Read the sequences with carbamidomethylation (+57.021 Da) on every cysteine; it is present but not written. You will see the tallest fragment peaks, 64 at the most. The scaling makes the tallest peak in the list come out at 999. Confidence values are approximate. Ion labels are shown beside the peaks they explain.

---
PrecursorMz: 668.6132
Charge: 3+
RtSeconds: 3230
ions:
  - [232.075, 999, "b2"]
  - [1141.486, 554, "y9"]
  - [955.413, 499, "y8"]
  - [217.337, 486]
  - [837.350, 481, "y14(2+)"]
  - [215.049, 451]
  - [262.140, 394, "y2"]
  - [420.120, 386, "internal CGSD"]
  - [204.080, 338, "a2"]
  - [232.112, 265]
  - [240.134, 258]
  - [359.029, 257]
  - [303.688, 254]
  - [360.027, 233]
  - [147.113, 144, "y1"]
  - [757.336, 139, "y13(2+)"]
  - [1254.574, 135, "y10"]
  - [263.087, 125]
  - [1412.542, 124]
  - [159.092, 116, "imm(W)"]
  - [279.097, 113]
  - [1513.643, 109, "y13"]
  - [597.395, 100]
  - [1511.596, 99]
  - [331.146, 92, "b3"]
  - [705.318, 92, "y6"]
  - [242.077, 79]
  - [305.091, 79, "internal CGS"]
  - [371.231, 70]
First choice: ACVCGSDLWSYRGDDDK - 0.99
Modified residues: only the fixed ones
Formula: C82H122N24O31S2
Theoretical neutral mass: 2002.8149 Da
Precursor error: +1.4 ppm
Explained intensity: 61%
Backbone bonds with an ion: 9 of 16
Protein's organism: Streptococcus mutans

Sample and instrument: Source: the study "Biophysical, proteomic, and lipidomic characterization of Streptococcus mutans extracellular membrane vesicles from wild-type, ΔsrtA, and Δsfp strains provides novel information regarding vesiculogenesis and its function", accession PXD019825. The sample material stems from Streptococcus mutans serotype C. Protease used: trypsin. The experiment used Q Exactive HF as its mass spectrometer.